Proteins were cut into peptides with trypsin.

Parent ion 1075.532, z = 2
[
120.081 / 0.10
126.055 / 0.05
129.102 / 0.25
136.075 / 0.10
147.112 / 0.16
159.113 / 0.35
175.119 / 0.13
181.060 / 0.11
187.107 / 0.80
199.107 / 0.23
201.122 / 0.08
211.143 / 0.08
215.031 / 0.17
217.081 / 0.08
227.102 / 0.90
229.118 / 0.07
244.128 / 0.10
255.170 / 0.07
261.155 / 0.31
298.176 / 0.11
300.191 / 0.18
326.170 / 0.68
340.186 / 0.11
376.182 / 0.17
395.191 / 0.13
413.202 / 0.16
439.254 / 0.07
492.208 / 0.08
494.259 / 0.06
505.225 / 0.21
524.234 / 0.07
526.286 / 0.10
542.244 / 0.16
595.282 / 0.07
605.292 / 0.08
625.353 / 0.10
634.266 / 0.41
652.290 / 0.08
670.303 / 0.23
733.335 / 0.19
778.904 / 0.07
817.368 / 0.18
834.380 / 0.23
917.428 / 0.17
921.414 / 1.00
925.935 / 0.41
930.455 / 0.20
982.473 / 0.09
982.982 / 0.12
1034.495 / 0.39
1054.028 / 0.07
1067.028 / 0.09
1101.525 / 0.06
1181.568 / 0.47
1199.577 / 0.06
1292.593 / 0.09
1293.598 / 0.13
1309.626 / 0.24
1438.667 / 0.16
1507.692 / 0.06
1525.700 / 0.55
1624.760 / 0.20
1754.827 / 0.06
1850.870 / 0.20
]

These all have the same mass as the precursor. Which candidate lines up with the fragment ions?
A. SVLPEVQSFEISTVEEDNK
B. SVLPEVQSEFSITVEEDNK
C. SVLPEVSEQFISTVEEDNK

SVLPEVSEQFISTVEEDNK, option C.

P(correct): 0.99
Peak assignments: 921.414 -> y8; 227.102 -> int. PE; 187.107 -> b2; 326.170 -> int. PEV; 1525.700 -> y13; 1181.568 -> y10; 925.935 -> y16^2; 634.266 -> y5; 1034.495 -> y9; 159.113 -> a2; 261.155 -> y2; 129.102 -> y1-18; 1309.626 -> y11; 834.380 -> y7; 670.303 -> int. PEVSEQ; 199.107 -> int. PE-28; 505.225 -> y4; 1850.870 -> y16; 1624.760 -> y14; 733.335 -> y6; 300.191 -> b3; 376.182 -> y3; 917.428 -> y16-17^2; 147.112 -> y1; 413.202 -> int. PEVS; 542.244 -> int. PEVSE; 1438.667 -> y12; 1293.598 -> y11-17 13C; 982.982 -> y17^2 13C; 340.186 -> int. LPE; 120.081 -> immonium F; 244.128 -> y2-17; 526.286 -> b5; 625.353 -> b6; 1292.593 -> y11-17; 982.473 -> y17^2; 217.081 -> int. SE; 201.122 -> int. IS; 492.208 -> int. SEQF; 211.143 -> int. LP; 439.254 -> int. VLPE; 229.118 -> int. EV; 1507.692 -> y13-18